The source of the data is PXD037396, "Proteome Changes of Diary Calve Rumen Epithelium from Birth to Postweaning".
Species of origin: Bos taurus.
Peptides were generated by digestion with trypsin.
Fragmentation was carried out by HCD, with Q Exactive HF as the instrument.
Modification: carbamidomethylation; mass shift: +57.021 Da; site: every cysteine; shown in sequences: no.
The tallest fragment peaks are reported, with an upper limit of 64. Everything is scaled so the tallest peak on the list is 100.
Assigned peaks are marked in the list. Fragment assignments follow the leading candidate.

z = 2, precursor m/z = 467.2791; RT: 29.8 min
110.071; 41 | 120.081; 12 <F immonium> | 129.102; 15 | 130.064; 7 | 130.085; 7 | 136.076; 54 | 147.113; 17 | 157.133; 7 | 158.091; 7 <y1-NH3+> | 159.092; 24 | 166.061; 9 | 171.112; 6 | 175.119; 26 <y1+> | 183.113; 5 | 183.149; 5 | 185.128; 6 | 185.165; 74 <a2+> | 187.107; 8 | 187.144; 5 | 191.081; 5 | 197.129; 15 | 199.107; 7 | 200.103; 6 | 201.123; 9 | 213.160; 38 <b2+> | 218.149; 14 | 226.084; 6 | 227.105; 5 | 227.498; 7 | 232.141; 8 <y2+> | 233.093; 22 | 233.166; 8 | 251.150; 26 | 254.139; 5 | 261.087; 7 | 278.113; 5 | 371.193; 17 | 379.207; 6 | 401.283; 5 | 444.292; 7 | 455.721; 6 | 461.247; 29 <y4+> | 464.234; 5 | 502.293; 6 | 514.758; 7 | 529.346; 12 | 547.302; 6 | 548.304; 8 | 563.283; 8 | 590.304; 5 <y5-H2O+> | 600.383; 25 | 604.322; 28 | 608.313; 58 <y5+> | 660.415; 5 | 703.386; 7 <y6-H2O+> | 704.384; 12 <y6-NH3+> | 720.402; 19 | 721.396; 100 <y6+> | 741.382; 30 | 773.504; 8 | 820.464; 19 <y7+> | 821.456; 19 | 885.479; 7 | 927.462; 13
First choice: IVIFTQGR [high]
Modifications: none
Theoretical neutral mass: 932.5444 Da
Share of listed intensity explained: 39%
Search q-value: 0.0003
Protein's organism: Bos taurus
Measured neutral mass: 932.544 Da
Order not fixed by the main ion series: T5-Q6
Probably mixed in: YNPTWHCIVGR [z=3] - b2+ 278.113, y4+ 444.292, y5+ 604.322, y6+ 741.382, y7+ 927.462